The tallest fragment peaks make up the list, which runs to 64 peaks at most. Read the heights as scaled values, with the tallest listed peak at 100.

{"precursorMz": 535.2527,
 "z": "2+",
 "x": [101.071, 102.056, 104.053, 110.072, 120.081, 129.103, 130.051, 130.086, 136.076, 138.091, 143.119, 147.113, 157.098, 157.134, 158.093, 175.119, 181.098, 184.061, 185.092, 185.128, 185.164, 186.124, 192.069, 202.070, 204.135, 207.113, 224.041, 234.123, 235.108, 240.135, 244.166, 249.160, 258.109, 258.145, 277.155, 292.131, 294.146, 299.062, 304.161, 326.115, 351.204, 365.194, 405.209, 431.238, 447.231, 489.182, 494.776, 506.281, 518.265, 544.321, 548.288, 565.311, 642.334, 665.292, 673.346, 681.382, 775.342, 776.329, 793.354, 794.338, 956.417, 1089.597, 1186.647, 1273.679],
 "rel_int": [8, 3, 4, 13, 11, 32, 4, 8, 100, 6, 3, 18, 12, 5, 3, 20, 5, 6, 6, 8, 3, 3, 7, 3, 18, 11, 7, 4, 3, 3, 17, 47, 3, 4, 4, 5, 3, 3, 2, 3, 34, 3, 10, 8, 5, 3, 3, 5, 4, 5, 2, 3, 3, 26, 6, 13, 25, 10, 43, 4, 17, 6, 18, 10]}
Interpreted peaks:
y_1 +R	175.119
y_2 +E	304.161
y_6	793.354
y_7 +Y	956.417
b_2 +LY	277.155
b_3 +Q	405.209
b_5 +EM	665.292
y_1-NH3	158.093
y_6-H2O	775.342
y_6-NH3	776.329
a_2	249.160
int QE	258.109
int YQ	292.131
imm. Q	101.071
imm. E	102.056
imm. M	104.053
imm. Y	136.076
Sequence: LYQEMTER, very strong
Mods: none; Chemical formula: C45H72N12O16S; Calculated monoisotopic mass: 1068.4910 Da; Precursor mass error: -0.1 ppm; Matched intensity: 47%; Backbone bonds with an ion: 6 of 7; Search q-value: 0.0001; From protein: DNA methyltransferase A (dnmA, O31504); Position in protein: 872-879; Taxon: Bacillus subtilis

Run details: The sample comes from Bacillus subtilis subsp. subtilis str. 168. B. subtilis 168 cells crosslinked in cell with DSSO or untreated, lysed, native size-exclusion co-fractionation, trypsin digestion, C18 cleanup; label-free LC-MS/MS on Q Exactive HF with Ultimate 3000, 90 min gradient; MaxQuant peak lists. Experimental condition: strain: 168. The peptides result from digestion with trypsin.